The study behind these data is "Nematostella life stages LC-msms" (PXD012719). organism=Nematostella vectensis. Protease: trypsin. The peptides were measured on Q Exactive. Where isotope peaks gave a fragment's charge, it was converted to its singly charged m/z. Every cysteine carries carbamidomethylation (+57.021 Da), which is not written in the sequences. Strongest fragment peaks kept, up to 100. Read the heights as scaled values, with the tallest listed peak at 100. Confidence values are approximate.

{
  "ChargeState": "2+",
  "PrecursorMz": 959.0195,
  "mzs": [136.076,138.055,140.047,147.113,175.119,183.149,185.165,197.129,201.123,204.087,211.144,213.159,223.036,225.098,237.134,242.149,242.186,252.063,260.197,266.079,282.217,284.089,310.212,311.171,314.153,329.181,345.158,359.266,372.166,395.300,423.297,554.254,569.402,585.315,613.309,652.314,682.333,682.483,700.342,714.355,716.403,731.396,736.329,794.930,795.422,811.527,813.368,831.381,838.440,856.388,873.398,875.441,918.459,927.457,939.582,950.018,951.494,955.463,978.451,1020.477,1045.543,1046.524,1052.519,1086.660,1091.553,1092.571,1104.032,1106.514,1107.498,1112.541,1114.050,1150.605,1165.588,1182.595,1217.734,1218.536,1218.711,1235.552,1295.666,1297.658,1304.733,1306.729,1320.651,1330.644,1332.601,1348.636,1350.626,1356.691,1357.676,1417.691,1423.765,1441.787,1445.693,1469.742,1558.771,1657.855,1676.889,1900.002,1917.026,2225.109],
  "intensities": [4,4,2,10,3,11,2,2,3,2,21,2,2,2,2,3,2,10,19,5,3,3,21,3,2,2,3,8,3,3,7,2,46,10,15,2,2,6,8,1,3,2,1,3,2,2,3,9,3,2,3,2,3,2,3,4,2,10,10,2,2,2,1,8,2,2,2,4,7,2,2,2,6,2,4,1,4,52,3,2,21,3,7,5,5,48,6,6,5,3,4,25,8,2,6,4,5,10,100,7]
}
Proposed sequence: AGISFHSMFQEIPLVIK
Est. probability: 99%
Close rivals: none
Mods: none
Monoisotopic mass: 1916.0230 Da
Error: +0.8 ppm
Intensity explained: 73%
Cleavages seen: 14 of 16
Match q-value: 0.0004
From protein: Eukaryotic translation initiation factor 3 subunit H (v1g168210, A7SA47)
Taxon: Nematostella vectensis
Precursor neutral mass: 1916.024 Da
Order not shown by the fragments: A1-I3
Fragment annotation: 147.113 y1; 183.149 internal IP-CO; 185.165 internal LV-CO; 201.123 internal IS; 211.144 internal IP; 213.159 internal LV; 225.098 internal HS; 242.149 b3; 242.186 y2-H2O; 260.197 y2; 310.212 internal PLV; 311.171 b4-H2O; 329.181 b4; 359.266 y3; 372.166 internal SFH; 423.297 internal IPLV; 569.402 y5; 585.315 a6; 613.309 b6; 682.333 b7-H2O; 682.483 y6; 700.342 b7; 794.930 y13++; 811.527 y7; 813.368 b8-H2O; 831.381 b8; 838.440 y14++; 939.582 y8; 950.018 parent-H2O++; 978.451 b9; 1086.660 y9; 1106.514 b10; 1218.536 b11-NH3; 1235.552 b11; 1304.733 y11; 1348.636 b12; 1417.691 a13; 1423.765 y12-H2O; 1441.787 y12; 1445.693 b13; 1558.771 b14; 1657.855 b15; 1917.026 parent